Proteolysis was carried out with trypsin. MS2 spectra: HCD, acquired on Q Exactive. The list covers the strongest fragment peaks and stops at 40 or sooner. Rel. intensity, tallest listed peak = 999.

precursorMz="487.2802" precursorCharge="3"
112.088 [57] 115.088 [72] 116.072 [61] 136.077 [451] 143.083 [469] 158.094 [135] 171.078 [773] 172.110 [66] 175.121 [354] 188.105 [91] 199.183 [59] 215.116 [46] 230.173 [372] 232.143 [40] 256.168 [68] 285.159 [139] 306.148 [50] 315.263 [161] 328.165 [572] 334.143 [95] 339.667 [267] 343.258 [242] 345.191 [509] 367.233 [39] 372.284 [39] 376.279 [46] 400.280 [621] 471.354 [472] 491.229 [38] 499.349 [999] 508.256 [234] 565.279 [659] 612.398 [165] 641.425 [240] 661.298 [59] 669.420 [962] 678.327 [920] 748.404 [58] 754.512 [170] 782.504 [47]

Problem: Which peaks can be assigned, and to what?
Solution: 175.121 y1 +R, 232.143 y2 +G, 345.191 y3 +P(+15.99), 508.256 y4 +Y, 565.279 y5 +G, 678.327 y6 +P(+15.99), 339.667 y6++, 343.258 b1 +(+229.16)-L, 400.280 b2 +G, 499.349 b3 +V, 612.398 b4 +P(+15.99), 669.420 b5 +G, 782.504 b6 +L, 158.094 y1-NH3, 215.116 y2-NH3, 328.165 y3-NH3, 491.229 y4-NH3, 661.298 y6-NH3, 315.263 a1, 372.284 a2, 471.354 a3, 641.425 a5, 754.512 a6, 143.083 internal P(+15.99)G-CO, 171.078 internal P(+15.99)G, 334.143 internal P(+15.99)GY, 112.088 imm(R-NH3), 136.077 imm(Y), 230.173 tag ion

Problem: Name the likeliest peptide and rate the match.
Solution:
- (+229.16)-LGVP(+15.99)GLP(+15.99)GYP(+15.99)GR (confidence 0.90)

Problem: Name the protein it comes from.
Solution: Collagen alpha-1(V) chain (Col5a1, O88207, Mus musculus), residues 867 to 878 (shared; other genes: 3).

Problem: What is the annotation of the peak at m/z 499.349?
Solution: That's b3 at m/z 499.349, in other words the first 3 residues (LGV), charge 1+.